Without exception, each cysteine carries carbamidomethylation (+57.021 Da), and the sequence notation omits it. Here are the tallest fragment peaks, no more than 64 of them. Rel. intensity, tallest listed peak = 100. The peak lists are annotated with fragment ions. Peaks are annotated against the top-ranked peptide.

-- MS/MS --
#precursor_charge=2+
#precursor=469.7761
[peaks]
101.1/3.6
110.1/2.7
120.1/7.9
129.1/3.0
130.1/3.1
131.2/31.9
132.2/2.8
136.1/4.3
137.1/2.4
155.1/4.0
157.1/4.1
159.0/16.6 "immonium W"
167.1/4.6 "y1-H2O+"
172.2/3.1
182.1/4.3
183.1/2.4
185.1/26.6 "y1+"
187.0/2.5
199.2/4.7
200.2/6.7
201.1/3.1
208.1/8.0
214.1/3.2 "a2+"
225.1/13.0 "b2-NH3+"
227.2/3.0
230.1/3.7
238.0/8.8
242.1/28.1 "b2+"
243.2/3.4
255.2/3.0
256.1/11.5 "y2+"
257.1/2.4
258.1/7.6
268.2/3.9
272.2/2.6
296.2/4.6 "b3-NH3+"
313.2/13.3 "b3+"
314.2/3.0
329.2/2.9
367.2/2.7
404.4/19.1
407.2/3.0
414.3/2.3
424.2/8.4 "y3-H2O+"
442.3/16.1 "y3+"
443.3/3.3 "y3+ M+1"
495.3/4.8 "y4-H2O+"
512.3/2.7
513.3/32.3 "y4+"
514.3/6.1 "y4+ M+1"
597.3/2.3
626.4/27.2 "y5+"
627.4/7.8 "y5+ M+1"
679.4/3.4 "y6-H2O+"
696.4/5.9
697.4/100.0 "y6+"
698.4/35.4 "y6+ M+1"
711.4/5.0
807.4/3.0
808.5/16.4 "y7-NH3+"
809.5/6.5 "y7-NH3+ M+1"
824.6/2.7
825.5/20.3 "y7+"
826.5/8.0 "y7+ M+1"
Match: IQAIAWAR(+10) (confidence 99%)
Calculated mass: 937.5373 Da; Intensity explained: 68%; Protein: CTP synthase 1 (CTPS1, P17812); Species: Homo sapiens; Measured neutral mass: 937.538 Da

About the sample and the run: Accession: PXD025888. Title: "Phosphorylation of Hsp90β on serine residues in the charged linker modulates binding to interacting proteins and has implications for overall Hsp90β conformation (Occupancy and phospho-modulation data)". Organism: Homo sapiens. Run on Orbitrap Fusion. Fragment tolerance: 0.5 m/z.